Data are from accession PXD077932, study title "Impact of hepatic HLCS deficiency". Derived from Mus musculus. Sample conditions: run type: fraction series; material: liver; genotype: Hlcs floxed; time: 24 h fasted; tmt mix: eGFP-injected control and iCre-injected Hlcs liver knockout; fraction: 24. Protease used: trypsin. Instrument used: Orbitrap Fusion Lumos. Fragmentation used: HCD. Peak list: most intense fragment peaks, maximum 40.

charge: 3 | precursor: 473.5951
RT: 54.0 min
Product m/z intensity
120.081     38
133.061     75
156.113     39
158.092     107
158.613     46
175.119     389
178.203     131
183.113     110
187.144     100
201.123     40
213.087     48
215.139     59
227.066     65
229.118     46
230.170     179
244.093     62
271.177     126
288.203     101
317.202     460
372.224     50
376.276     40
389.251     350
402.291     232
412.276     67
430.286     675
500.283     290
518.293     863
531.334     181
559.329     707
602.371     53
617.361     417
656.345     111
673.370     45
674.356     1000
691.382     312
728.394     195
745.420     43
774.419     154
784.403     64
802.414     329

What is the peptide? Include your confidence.
(+229.16)-SLEDQVETLR
Probability correct: 99%

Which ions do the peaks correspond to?
674.356: b4
518.293: y4
559.329: b3
430.286: b2
317.202: b1
617.361: y5
175.119: y1
389.251: y3
802.414: b5
500.283: y4-H2O
402.291: a2
728.394: y6-NH3
531.334: a3
230.170: tag ion
774.419: a5
271.177: y2-NH3
656.345: b4-H2O
158.092: y1-NH3
288.203: y2
187.144: internal TL-CO
412.276: b2-H2O
784.403: b5-H2O
244.093: internal DQ
215.139: internal TL
372.224: y3-NH3
229.118: internal VE
745.420: y6
201.123: internal VE-CO